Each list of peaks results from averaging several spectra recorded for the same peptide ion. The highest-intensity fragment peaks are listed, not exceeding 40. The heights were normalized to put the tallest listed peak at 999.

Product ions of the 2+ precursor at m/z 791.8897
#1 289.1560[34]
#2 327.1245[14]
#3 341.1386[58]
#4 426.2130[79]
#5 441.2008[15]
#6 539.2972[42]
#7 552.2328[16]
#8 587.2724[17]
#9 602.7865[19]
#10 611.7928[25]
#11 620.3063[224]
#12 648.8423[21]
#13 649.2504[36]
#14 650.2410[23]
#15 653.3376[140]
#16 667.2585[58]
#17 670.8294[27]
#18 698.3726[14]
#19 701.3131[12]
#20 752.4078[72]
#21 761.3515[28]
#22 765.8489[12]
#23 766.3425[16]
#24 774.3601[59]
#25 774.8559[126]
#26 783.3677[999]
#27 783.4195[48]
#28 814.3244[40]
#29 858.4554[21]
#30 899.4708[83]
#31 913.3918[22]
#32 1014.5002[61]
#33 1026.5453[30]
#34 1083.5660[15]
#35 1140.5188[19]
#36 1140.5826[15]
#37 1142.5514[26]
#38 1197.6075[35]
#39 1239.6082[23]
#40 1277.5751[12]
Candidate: QNTPQDFVNLHNR
Posterior probability: 0.99
Chemical formula: C67H103N23O22
Monoisotopic mass: 1581.7648 Da
Share of listed intensity explained: 80%
Backbone bonds with an ion: 10 of 12
Order taken from the database: Q1-N2, N12-R13
Peak labels: y2 = 289.16, b3-NH3 = 327.12, internal PQD = 341.14, y3 = 426.21, b4 = 441.20, y4 = 539.30, b5-NH3 = 552.23, internal PQDFV = 587.27, y10-NH3^2 = 611.79, y10^2 = 620.31, y5 = 653.34, b6-NH3 = 667.26, y11^2 = 670.83, internal PQDFVN = 701.31, y6 = 752.41, parent-NH3^2 = 783.37, b7-NH3 = 814.32, y7 = 899.47, b8-NH3 = 913.39, y8 = 1014.50, b10-NH3 = 1140.52, y9 = 1142.55, y10 = 1239.61, b11-NH3 = 1277.58

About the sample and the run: Derived from Zea mays. The method of fragmentation was CID.